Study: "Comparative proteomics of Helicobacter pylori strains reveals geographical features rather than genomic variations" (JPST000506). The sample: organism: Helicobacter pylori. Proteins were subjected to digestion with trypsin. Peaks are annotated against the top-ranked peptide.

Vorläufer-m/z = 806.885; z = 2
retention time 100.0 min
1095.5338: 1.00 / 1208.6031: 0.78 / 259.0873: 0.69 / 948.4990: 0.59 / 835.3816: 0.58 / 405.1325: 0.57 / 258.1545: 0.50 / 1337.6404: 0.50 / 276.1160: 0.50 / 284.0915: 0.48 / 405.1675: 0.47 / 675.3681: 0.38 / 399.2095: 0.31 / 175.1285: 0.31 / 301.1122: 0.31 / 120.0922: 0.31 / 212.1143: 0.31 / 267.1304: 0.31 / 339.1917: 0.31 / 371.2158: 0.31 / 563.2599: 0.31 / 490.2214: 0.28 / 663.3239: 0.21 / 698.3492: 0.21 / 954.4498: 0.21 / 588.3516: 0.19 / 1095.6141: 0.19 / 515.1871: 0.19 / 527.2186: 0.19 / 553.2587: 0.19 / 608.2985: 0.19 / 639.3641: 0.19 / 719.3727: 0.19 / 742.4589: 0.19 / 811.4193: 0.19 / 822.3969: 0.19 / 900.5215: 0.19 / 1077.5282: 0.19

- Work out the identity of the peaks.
  y5 = 588.35 | y6 = 675.37 | y7 = 835.38 | y8 = 948.50 | y9 = 1095.53 | y10 = 1208.60 | y11 = 1337.64 | b3 = 405.13 | y9-H2O = 1077.53

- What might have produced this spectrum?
  1. M[Oxidation]QEIFLC[Carbamidomethyl]SISNVR [confident, 99%]

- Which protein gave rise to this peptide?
  Biotin synthase (bioB, O25956, Helicobacter pylori), residues 1 to 13.

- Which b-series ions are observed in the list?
  b3.

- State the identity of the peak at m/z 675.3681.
  The identity of the m/z 675.3681 peak is y6: the last 6 residues (SISNVR), charge 1+.